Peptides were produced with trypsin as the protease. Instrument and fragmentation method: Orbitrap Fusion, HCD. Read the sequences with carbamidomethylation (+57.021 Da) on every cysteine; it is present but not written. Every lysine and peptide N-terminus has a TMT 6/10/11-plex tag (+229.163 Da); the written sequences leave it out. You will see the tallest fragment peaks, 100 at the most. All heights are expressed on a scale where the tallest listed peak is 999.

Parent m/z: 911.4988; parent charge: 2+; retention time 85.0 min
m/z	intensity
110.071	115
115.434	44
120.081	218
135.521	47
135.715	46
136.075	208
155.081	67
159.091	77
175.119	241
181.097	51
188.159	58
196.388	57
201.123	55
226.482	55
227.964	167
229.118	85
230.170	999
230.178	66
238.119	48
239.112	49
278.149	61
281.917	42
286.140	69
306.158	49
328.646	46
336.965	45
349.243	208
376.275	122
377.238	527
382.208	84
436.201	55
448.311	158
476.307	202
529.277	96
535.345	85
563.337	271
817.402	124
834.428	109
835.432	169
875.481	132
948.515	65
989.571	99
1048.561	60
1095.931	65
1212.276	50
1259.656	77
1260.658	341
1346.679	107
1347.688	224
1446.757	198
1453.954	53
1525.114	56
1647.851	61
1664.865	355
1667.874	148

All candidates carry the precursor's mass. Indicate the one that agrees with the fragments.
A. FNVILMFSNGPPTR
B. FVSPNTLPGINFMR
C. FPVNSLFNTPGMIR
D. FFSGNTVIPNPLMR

Candidate B: FVSPNTLPGINFMR.

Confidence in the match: 99%
Matched peaks: 175.119 is y1; 306.158 is y2; 834.428 is y7; 1048.561 is y9; 1259.656 is y11; 1346.679 is y12; 377.238 is b1; 476.307 is b2; 563.337 is b3; 875.481 is b6; 436.201 is y3-NH3; 817.402 is y7-NH3; 349.243 is a1; 448.311 is a2; 535.345 is a3; 382.208 is internal PGIN; 529.277 is internal PGINF; 120.081 is imm(F); 230.170 is intact tag